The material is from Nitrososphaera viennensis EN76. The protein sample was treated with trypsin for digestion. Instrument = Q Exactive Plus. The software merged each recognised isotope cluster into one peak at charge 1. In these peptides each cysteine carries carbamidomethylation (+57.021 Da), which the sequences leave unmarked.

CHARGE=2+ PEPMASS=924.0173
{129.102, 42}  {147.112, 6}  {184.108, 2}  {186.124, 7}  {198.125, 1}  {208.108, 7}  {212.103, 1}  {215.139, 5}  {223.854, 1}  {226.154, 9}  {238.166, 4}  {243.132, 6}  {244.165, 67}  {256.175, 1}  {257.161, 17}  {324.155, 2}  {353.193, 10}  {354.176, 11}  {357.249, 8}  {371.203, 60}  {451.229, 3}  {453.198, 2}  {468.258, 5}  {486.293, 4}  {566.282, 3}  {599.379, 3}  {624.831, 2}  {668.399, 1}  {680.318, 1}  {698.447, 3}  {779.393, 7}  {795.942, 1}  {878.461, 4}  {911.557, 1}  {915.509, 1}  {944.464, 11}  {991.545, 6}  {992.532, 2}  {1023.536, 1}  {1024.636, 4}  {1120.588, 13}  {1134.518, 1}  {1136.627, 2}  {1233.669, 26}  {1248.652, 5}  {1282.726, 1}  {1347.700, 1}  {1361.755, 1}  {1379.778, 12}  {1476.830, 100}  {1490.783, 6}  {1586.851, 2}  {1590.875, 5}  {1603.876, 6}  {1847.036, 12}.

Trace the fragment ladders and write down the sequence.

The neutral mass calculated from the precursor m/z 924.0173 and charge 2+ is 1846.020 Da.

y series from the C-terminal end, starting value H2O + H+ (19.018):
y1 147.112: +128.094 = K
y2 244.165: +97.053 = P
y3 357.249: +113.084 = L/I
y4 486.293: +129.044 = E
y5 599.379: +113.086 = L/I
y6 698.447: +99.068 = V
y8 911.557: +213.110 = possibly G + R, or N + V (order not shown)
y9 1024.636: +113.079 = L/I
y11 1282.726: +258.090 = perhaps E + E
y12 1379.778: +97.052 = P
y13 1476.830: +97.052 = P
y14 1590.875: +114.045 = N
Step from the last y ion to MH+: 256.15 = possibly K + Q (order not shown)

The b series goes from the N-terminus, and its starting value is a proton (1.007):
b? 257.161: +256.154 = possibly K + Q (order not shown)
b? 371.203: +114.042 = N
b? 468.258: +97.055 = P
b? 1248.652: +780.394 = a stretch that the mass alone does not identify
b? 1361.755: +113.103 = L/I
b? 1490.783: +129.028 = E
b? 1603.876: +113.093 = L/I
From the last b ion to the whole peptide (MH+, less water): 225.14 = possibly K + P (order not shown)

Combined: <256.154>NPP<258.090>L<213.110>VLELPK. These steps give only the mass of each gap. Mass does not tell L from I, so L stands for either.

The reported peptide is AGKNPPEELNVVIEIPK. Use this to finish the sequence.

256.154: AGK, 256.154 by calculation
258.090: EE, 258.085 by calculation
213.110: NV, 213.111 by calculation
Its calculated mass is 1846.020 Da, and the precursor gives 1846.020.

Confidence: very high, 99%
Peaks accounted for: y1-H2O at 129.10 | y1 at 147.11 | internal NP-CO at 184.11 | internal GK at 186.12 | internal NP at 212.10 | internal EL-CO at 215.14 | y2-H2O at 226.15 | internal EL at 243.13 | y2 at 244.17 | b3 at 257.16 | internal PPE at 324.16 | b4-H2O at 353.19 | b4-NH3 at 354.18 | y3 at 357.25 | b4 at 371.20 | b5-NH3 at 451.23 | internal PPEE at 453.20 | b5 at 468.26 | y4 at 486.29 | internal PPEEL at 566.28 | y5 at 599.38 | b12²⁺ at 624.83 | y6 at 698.45 | y14²⁺ at 795.94 | y8 at 911.56 | precursor-NH3²⁺ at 915.51 | y9 at 1024.64 | b12 at 1248.65 | y11 at 1282.73 | b13 at 1361.76 | y12 at 1379.78 | y13 at 1476.83 | b14 at 1490.78 | b15-NH3 at 1586.85 | y14 at 1590.88 | b15 at 1603.88 | precursor at 1847.04